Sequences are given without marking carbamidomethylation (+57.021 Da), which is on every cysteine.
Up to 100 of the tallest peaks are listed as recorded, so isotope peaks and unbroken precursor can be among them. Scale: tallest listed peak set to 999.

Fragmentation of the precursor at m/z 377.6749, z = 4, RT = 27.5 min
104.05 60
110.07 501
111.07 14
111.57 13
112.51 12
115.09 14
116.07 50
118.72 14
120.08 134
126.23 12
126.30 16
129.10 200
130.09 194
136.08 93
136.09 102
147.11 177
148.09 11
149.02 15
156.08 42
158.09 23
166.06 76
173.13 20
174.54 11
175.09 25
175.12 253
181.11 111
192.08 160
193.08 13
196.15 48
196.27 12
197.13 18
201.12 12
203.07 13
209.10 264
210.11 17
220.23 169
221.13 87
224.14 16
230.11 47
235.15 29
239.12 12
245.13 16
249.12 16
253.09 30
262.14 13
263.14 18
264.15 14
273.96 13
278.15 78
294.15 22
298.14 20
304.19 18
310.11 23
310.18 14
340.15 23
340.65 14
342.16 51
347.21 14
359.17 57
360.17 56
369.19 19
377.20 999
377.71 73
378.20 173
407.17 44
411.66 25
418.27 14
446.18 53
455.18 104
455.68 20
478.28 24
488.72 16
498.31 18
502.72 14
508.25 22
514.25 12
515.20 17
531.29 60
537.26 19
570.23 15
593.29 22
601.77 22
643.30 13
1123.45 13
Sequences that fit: {"AHPGHDYHDSIMK": 0.99}
Formula: C65H94N20O20S
Calculated monoisotopic mass: 1506.6674 Da
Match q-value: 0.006
Labelled peaks: 147.11 -> y(1)+, 278.15 -> y(2)+, 478.28 -> y(4)+, 593.29 -> y(5)+, 601.77 -> y(10)++, 209.10 -> b(2)+, 129.10 -> y(1)-H2O+, 130.09 -> y(1)-NH3+, 181.11 -> a(2)+, 310.11 -> internal-GHD, 407.17 -> internal-PGHD, 570.23 -> internal-PGHDY, 104.05 -> imm M, 110.07 -> imm H, 136.08 -> imm Y, 111.07 -> imm H iso1, 210.11 -> b(2)+ iso1

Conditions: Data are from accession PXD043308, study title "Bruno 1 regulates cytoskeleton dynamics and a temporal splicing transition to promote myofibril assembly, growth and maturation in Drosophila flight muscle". Species: Drosophila melanogaster. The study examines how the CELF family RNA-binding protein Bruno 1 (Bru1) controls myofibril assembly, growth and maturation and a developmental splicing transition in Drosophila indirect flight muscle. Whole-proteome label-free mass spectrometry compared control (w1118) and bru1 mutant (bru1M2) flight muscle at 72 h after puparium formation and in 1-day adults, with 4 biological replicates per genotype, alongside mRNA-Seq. Sample details: material: flight muscle. Cleavage enzyme: trypsin. MS instrument: Q Exactive HF | fragmentation: HCD.